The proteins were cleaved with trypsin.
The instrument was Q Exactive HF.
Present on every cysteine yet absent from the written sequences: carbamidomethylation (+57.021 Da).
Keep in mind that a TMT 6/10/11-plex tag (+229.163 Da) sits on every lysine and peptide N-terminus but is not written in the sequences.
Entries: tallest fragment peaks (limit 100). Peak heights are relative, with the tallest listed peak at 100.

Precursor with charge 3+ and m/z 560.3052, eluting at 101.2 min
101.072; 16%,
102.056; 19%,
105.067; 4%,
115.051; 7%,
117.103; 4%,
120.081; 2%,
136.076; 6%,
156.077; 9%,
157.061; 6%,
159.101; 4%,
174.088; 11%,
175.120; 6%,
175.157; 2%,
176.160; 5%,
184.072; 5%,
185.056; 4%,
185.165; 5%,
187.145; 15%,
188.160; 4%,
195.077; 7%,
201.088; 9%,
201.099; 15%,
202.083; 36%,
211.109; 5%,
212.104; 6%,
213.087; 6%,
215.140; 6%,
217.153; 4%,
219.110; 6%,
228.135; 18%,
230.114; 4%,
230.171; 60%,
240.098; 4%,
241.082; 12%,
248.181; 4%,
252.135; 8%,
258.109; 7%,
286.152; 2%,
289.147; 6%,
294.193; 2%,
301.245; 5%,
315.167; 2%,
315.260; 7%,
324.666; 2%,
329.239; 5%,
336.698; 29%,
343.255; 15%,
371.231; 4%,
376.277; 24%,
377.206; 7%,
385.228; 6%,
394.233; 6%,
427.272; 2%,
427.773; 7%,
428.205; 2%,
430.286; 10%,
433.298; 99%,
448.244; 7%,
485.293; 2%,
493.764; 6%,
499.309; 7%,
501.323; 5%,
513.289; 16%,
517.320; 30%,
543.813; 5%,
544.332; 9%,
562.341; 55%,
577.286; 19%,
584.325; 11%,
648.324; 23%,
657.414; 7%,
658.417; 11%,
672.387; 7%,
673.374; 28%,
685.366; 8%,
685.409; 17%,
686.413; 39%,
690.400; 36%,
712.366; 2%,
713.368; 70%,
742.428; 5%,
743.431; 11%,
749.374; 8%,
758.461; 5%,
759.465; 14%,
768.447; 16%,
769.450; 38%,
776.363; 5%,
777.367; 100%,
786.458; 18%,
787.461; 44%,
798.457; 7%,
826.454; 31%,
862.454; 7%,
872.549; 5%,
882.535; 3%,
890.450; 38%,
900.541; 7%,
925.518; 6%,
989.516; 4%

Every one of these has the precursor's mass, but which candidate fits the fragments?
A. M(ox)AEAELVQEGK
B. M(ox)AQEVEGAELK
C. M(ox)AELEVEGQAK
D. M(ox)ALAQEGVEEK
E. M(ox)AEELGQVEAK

Select A (M(ox)AEAELVQEGK). b and y ions that find a matching peak: 12 for A, 3 for B, 4 for C, 3 for D and 4 for E.

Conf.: fairly confident, 90%
Fragment ions:
imm. Q 101.072
imm. E 102.056
y2 2+ 217.153
cleaved tag 230.171
y4-H2O 2+ 336.698
y1 376.277
b1 377.206
y2 433.298
b2 448.244
b3-CH4SO 513.289
y3-H2O 544.332
y3 562.341
b3 577.286
b4-CH4SO 584.325
b4 648.324
y4-H2O 672.387
y4-NH3 673.374
y4 690.400
b5-CH4SO 713.368
a5 749.374
b5 777.367
b6-CH4SO 826.454
a6 862.454
b6 890.450
b7-CH4SO 925.518
b7 989.516